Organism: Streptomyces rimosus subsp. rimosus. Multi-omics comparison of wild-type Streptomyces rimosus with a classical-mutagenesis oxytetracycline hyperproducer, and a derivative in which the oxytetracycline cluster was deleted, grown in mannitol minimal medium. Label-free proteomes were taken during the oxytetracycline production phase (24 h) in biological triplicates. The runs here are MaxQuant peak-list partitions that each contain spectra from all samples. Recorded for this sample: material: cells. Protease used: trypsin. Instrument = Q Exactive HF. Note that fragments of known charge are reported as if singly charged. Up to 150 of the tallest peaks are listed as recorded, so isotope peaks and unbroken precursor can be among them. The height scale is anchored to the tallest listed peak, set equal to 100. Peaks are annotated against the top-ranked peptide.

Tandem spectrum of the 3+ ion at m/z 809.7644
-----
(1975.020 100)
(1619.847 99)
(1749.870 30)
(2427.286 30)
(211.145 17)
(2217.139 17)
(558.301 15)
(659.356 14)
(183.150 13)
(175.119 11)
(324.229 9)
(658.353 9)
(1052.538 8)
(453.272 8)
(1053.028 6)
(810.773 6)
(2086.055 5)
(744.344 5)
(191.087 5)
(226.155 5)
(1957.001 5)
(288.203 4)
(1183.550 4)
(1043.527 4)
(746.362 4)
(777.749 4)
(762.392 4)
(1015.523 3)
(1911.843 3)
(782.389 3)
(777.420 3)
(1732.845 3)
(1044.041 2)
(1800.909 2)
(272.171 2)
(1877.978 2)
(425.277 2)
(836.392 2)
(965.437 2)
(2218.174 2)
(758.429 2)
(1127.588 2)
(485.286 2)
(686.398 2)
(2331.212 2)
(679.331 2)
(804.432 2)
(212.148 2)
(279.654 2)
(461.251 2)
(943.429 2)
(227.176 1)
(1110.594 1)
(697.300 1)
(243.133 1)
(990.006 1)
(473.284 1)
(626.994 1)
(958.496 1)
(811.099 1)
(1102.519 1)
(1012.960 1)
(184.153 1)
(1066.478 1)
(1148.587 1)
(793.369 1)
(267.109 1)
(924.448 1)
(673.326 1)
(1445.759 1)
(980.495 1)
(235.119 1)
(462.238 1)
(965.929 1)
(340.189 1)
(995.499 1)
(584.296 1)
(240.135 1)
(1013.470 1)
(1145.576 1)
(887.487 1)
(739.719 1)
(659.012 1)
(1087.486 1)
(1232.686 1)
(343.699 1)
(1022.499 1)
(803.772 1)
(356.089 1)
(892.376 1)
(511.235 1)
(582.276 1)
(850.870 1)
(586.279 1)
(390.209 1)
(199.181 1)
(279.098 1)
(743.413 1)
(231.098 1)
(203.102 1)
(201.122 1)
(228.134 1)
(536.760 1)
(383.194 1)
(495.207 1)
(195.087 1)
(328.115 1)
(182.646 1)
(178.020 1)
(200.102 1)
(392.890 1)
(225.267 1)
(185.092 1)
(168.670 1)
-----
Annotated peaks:
  1975.020 y18
  1749.870 y16
  2427.286 p
  211.145 b2
  2217.139 y20
  183.150 a2
  175.119 y1
  324.229 b3
  1052.538 y19++
  453.272 b4
  2086.055 y19-H2O
  744.344 y6
  226.155 internal PK
  1957.001 y18-H2O
  1183.550 y11
  1043.527 y19-H2O++
  777.749 y21+++ 13C
  762.392 y14++
  777.420 y21+++
  1732.845 y16-NH3
  1877.978 y17
  425.277 a4
  212.148 b2 13C
  227.176 internal LL
  243.133 internal LE
  184.153 a2 13C
  340.189 internal LEP
  240.135 internal PAA
  887.487 b8-NH3
  739.719 y20+++
  199.181 internal LL-CO
Proposed peptide: PLLEPKPEALRPAAAEGPYHDR, probability 90%
Modified residues: none | Monoisotopic mass: 2426.2706 Da | Precursor error: +0.3 ppm | Bonds covered: 10 of 21 | Protein match: D-lactate dehydrogenase (cytochrome) (SRIMR7_04535, A0ABY3YUR1) | Location: 2-23 | Protein's organism: Streptomyces rimosus | Measured neutral mass: 2426.271 Da